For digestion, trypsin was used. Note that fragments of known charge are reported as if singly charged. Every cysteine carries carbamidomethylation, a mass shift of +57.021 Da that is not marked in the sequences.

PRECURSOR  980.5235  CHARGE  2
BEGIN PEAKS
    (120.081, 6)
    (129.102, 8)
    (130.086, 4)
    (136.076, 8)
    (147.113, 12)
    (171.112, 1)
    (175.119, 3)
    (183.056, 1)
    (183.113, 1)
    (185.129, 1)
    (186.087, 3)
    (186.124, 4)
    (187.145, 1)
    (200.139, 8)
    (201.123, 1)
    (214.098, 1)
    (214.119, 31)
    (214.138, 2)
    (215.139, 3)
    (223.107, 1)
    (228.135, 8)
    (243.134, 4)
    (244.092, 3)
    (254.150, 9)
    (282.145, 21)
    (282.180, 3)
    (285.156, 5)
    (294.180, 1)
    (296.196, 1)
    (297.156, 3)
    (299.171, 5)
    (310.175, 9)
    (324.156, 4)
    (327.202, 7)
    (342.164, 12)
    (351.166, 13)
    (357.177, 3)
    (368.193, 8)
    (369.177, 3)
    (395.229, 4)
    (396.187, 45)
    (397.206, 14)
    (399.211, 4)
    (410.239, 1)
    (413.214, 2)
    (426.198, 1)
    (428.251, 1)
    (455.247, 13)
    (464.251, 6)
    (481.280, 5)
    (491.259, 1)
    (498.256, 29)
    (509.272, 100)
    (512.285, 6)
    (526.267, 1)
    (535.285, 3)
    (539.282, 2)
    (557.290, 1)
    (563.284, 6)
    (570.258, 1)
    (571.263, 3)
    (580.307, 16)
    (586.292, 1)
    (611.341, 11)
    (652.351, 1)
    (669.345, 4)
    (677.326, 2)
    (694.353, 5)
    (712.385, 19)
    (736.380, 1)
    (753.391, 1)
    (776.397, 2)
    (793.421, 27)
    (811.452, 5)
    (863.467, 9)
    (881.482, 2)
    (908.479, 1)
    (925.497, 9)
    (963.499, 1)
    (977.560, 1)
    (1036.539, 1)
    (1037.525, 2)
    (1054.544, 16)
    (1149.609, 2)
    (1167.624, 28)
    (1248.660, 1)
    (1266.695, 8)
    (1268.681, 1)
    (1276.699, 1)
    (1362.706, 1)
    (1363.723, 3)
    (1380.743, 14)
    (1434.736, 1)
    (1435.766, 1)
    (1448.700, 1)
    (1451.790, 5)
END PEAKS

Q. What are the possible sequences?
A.
- (pyro)-QAVNLANVLENVTITSYK (prob. 0.99)

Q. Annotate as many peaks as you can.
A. b5 at 509.272, b4 at 396.187, internal-VN at 214.119, y4 at 498.256, y10 at 1167.624, b8 at 793.421, b3 at 282.145, y6 at 712.385, b6 at 580.307, y9 at 1054.544, y12 at 1380.743, y3 at 397.206, y1 at 147.113, y5 at 611.341, y2 at 310.175, a3 at 254.150, y8 at 925.497, a4 at 368.193, internal-NL at 228.135, y11 at 1266.695, y1-H2O at 129.102, imm(Y) at 136.076, internal-NL-CO at 200.139, internal-VNL at 327.202, b6-NH3 at 563.284, a5 at 481.280, y13 at 1451.790, internal-AVN at 285.156, b7 at 694.353, y7 at 811.452, internal-NLA at 299.171, internal-VN-CO at 186.124, internal-LE at 243.134, y1-NH3 at 130.086, internal-TI at 215.139, internal-LEN at 357.177, y12-NH3 at 1363.723, internal-AN at 186.087, internal-EN at 244.092, b7-NH3 at 677.326, internal-NLAN at 413.214, b8-NH3 at 776.397, y9-NH3 at 1037.525, internal-NVTI at 428.251, internal-AV at 171.112, y9-H2O at 1036.539, internal-VT at 201.123, b12 at 1248.660, b5-H2O at 491.259, y8-NH3 at 908.479, y13-NH3 at 1434.736, internal-LA at 185.129, internal-TI-CO at 187.145, internal-VT-H2O at 183.113

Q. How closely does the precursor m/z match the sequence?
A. By calculation the m/z is 980.5229, which means an error of +0.6 ppm.

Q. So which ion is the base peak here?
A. The ion at m/z 509.272 is b5, corresponding to the first 5 residues (QAVNL), charge 1+.

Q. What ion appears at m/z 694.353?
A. m/z 694.353 is identified as b7, representing the first 7 residues (QAVNLAN), charge 1+.

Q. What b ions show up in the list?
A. b3, b4, b5, b6, b7, b8 and b12.